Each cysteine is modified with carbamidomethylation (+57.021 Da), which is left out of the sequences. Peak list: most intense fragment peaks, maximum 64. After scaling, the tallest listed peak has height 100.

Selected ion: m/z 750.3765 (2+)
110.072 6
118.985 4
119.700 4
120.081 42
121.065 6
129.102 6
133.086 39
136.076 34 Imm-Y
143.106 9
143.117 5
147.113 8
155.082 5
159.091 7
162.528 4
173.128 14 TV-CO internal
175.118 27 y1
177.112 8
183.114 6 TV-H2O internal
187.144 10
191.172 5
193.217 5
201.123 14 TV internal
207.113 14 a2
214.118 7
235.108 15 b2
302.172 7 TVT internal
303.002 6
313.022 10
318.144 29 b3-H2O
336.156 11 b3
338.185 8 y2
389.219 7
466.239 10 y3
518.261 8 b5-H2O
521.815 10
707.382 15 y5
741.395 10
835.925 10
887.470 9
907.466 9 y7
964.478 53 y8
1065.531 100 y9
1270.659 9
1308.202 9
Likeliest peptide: AYTVTGAEQIQYR
P(correct): 0.99
Other contenders: none
Modified residues: none
Theoretical neutral mass: 1498.7416 Da
Precursor error: -2.1 ppm
Matched intensity: 59%
Bonds covered: 9 of 12
Source protein: Calpain-13 (CAPN13, Q6MZZ7)
Position in protein: 250-262
Order taken from the database: A1-Y2, A7-E8, Q9-I10

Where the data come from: The origin of the sample is Homo sapiens. Ion dissociation was performed by HCD.